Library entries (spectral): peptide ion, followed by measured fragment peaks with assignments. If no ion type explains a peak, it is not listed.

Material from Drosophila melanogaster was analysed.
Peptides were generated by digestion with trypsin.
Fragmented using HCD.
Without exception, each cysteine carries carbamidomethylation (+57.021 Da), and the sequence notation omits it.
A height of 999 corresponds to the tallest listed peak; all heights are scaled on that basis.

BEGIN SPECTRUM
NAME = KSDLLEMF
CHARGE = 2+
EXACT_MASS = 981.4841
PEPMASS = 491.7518
m=104.054 h=312 [Imm-M]
m=120.081 h=999 [Imm-F]
m=166.087 h=541 [y1]
m=279.171 h=80 [b5^2]
m=297.128 h=120 [y2]
m=444.248 h=85 [b4]
m=686.374 h=113 [b6]
m=817.413 h=156 [b7]
END SPECTRUM
ID confidence: high, 95%

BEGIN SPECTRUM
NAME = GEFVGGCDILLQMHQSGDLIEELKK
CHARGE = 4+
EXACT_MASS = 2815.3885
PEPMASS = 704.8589
m=102.056 h=60 [Imm-E]
m=120.082 h=999 [Imm-F]
m=129.103 h=342 [y1-H2O]
m=130.087 h=75 [y1-NH3]
m=133.044 h=145 [Imm-C(cam)]
m=147.113 h=110 [y1]
m=159.077 h=198 [a2]
m=187.072 h=311 [b2]
m=275.082 h=92 [int(GGC)]
m=275.209 h=78 [y2]
m=334.141 h=310 [b3]
m=390.109 h=218 [int(GGCD)]
m=433.208 h=78 [b4]
m=646.381 h=119 [y5]
m=828.431 h=60 [y14^2]
m=884.968 h=74 [y15^2]
m=885.470 h=116 [y15^2 iso1]
m=941.511 h=137 [y16^2]
m=942.014 h=182 [y16^2 iso1]
m=1055.562 h=94 [y18^2]
m=1131.627 h=128 [y10]
m=1192.602 h=65 [y21^2]
m=1259.696 h=63 [y11]
END SPECTRUM
ID confidence: very high, 99%

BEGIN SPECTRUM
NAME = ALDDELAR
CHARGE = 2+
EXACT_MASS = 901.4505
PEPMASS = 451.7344
m=102.056 h=83 [Imm-E]
m=157.134 h=847 [a2]
m=158.093 h=24 [y1-NH3]
m=175.120 h=150 [y1]
m=185.129 h=212 [b2]
m=201.124 h=31 [int(LD-CO)]
m=229.119 h=50 [int(LD)]
m=229.130 h=32 [y2-NH3]
m=246.157 h=42 [y2]
m=300.156 h=24 [b3]
m=359.241 h=105 [y3]
m=360.105 h=57 [int(DDE)]
m=470.273 h=27 [y4-H2O]
m=488.285 h=240 [y4]
m=603.312 h=298 [y5]
m=700.328 h=39 [y6-H2O]
m=701.317 h=32 [y6-NH3]
m=718.340 h=999 [y6]
m=831.425 h=52 [y7]
END SPECTRUM
ID confidence: very high, 99%